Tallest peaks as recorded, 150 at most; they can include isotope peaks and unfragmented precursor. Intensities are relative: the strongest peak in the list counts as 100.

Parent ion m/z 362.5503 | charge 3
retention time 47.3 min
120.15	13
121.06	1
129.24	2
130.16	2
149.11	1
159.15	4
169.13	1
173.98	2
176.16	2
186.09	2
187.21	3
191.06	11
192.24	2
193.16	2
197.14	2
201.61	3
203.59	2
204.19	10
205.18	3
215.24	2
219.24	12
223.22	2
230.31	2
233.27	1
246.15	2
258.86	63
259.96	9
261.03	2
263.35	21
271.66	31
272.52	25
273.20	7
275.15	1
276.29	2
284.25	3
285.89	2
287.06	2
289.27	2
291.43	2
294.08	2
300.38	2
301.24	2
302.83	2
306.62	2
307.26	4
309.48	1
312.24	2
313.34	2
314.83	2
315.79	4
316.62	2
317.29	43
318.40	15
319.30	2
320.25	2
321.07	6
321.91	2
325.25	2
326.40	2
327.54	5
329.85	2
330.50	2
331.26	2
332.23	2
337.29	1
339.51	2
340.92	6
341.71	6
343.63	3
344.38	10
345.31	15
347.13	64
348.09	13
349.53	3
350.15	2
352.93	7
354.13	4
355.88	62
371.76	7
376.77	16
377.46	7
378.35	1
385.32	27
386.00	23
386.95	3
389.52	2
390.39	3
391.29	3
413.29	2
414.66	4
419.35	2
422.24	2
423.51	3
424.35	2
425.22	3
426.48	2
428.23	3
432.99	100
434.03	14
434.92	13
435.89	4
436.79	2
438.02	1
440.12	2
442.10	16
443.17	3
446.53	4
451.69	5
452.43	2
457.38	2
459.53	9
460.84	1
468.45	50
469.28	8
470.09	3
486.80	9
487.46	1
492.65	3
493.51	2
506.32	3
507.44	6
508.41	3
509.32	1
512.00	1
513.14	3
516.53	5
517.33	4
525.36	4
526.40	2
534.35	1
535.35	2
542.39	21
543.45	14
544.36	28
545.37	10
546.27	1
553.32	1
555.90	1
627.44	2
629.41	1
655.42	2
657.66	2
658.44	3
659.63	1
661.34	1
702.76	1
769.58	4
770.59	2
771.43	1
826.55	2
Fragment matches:
y2+ 204.19
y3+ 317.29
y5+ 542.39
y5++ 271.66
b5+ 544.36
b8++ 442.10
b8-H2O++ 432.99
y7++ or b7++ 385.32
b5+ iso1 545.37
Peptide: NTTARPKLGK
Chance of being right: 90%
Mods: none
Calculated mass: 1084.6353 Da
Protein match: Discoidin, CUB and LCCL domain-containing protein 2 (Dcbld2, Q91ZV3)
Position in protein: 469-478
Taxon: Mus musculus
Order not shown by the fragments: N1-R5, P6-K7, G9-K10

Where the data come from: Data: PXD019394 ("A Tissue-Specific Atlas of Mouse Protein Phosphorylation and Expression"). Organism of origin: Mus musculus. Experimental condition: run type: fraction series; material: brain; extract: whole proteome, in-gel tryptic digest; fraction: 1. Digestion was done with trypsin. The mass spectrometer used was LTQ Orbitrap, with CID as the fragmentation method. Expect fragment mass errors of up to 0.5 m/z.